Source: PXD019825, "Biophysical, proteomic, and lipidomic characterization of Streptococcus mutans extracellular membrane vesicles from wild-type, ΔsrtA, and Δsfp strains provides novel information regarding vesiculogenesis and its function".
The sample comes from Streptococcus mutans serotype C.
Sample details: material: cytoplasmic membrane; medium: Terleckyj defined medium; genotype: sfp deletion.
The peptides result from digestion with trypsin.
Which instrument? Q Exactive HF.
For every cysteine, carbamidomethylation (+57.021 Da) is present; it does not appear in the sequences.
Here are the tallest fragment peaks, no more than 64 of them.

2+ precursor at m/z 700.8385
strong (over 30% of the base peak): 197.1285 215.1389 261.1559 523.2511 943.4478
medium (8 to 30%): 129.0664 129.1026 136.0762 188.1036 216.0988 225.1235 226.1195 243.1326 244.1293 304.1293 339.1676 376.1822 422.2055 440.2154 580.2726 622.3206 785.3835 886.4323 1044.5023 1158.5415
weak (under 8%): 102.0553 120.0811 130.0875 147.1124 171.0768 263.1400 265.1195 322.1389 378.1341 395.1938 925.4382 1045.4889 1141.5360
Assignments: 102.0553 a1+ | 120.0811 imm F | 129.1026 y1-H2O+ | 130.0875 y1-NH3+ | 136.0762 imm Y | 147.1124 y1+ | 188.1036 int. NT-CO | 215.1389 a2+ | 216.0988 int. NT | 225.1235 b2-H2O+ | 243.1326 b2+ | 244.1293 y2-NH3+ | 261.1559 y2+ | 263.1400 int. YV | 265.1195 int. TY | 304.1293 int. GTY-H2O | 322.1389 int. GTY | 339.1676 b3-H2O+ | 376.1822 y3+ | 440.2154 b4-H2O+ | 523.2511 y4+ | 622.3206 y5+ | 785.3835 y6+ | 886.4323 y7+ | 925.4382 y8-H2O+ | 943.4478 y8+ | 1044.5023 y9+ | 1158.5415 y10+
What it could be:
1) EINTGTYVFDNK: secure
PTMs: none | Taxon: Streptococcus mutans | Order taken from the database: E1-I2